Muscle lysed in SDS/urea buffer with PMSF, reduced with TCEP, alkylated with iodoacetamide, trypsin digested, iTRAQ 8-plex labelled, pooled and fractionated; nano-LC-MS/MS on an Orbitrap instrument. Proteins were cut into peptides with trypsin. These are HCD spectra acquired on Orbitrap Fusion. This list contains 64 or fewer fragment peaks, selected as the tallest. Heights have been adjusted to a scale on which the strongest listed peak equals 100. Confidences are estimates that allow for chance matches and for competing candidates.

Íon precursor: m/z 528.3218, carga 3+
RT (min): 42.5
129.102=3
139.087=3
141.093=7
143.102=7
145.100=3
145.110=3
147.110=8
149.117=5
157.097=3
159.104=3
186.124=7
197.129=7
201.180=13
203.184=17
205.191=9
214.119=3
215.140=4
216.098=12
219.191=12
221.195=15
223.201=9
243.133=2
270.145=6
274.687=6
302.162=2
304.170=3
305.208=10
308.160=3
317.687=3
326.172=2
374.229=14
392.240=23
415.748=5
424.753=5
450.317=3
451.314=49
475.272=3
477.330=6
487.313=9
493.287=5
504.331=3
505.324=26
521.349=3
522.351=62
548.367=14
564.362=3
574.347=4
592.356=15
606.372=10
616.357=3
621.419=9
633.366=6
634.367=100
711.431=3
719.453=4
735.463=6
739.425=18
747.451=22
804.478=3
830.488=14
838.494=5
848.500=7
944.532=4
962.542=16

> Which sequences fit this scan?
[+304.2054]-SLEITNVAK[+304.2054] (0.99)

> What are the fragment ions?
186.12 int NV-CO, 214.12 int NV, 216.10 int TN, 243.13 int LE, 392.24 b1, 451.31 y1, 477.33 a2, 487.31 b2-H2O, 505.32 b2, 522.35 y2, 606.37 a3, 616.36 b3-H2O, 621.42 y3, 634.37 b3, 719.45 a4, 735.46 y4, 747.45 b4, 830.49 b5-H2O, 848.50 b5, 944.53 b6-H2O, 962.54 b6

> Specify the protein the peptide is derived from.
Titin (A0A480SN35), residues 18599 to 18607; it is shared, with other genes numbering 19.